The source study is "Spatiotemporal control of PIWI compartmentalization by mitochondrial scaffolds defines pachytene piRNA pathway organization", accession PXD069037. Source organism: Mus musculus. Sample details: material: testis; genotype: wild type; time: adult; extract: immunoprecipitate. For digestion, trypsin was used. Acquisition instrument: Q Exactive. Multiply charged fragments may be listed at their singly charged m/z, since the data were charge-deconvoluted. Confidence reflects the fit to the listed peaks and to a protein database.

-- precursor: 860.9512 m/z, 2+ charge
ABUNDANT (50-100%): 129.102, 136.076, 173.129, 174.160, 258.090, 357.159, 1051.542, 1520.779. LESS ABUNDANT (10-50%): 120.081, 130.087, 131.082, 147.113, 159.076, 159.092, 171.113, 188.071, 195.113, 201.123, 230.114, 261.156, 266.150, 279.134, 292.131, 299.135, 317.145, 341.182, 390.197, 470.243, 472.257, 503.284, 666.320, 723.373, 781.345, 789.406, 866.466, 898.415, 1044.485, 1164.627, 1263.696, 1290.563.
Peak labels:
y1 147.11
y8 866.47
y10 1051.54
y11 1164.63
y12 1263.70
y14 1520.78
b2 201.12
y1-H2O 129.10
y1-NH3 130.09
a2 173.13
int(PC[+57.0215]V) 357.16
int(IPC[+57.0215]V) 470.24
imm(F) 120.08
Shortlist:
* SIPC[+57.0215]VLGQSGITDFVK: very likely, 90%
Chemical formula: C76H125N19O24S; Monoisotopic mass: 1719.8866 Da; Matched intensity: 42%; Backbone bonds with an ion: 6 of 15; Source protein: L-lactate dehydrogenase C chain (Ldhc, P00342); Protein's organism: Mus musculus; Order not fixed by the main ion series: S1-I2, P3-C4, G7-Q8, S9-V15